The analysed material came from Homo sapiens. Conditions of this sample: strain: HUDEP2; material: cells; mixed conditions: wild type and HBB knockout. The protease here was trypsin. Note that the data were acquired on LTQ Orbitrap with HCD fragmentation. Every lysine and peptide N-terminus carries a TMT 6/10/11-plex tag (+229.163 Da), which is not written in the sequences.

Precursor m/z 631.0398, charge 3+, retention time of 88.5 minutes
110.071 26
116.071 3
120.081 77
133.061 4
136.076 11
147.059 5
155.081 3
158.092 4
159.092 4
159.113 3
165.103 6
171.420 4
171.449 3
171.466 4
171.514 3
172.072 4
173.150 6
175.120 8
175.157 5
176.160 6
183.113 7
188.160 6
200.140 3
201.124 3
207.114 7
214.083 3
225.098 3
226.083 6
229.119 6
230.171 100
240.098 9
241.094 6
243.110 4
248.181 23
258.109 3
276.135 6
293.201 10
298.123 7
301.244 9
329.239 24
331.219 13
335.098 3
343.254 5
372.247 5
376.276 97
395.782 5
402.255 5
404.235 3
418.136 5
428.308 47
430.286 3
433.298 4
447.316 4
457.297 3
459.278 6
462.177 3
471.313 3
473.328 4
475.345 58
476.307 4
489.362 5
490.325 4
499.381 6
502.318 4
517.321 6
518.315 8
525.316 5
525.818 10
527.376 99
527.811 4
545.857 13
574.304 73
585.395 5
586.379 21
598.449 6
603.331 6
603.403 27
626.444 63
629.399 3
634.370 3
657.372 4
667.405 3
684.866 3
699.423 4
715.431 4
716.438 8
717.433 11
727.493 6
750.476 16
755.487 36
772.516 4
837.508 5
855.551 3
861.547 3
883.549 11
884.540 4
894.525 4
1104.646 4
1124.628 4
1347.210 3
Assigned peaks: 230.171 intact tag, 527.376 b3, 376.276 y1, 120.081 immonium F, 626.444 b4, 475.345 y2, 428.308 b2, 755.487 b5, 603.403 y3, 329.239 b1, 586.379 y3-NH3, 750.476 y4, 883.549 b6, 301.244 a1, 240.098 internal EQ-H2O, 727.493 a5, 276.135 internal FQ, 598.449 a4, 229.119 internal VE, 499.381 a3, 837.508 y5, 585.395 y3-H2O, 172.072 internal NG, 894.525 y6, 243.110 internal QN, 201.124 internal VE-CO, 258.109 internal EQ, 855.551 a6
Interpretation: VVVVEQNGSFQVK
Confidence in the match: 0.99
Modified residues: only the fixed ones
Chemical formula: C80[13C]8H145N19[15N]2O24
Calculated mass: 1890.0980 Da
Precursor error: -0.2 ppm
Bonds covered: 12 of 12
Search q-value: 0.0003
Source protein: Zinc finger protein 740 (ZNF740, Q8NDX6)
Position in protein: 84-96
Precursor neutral mass: 1890.098 Da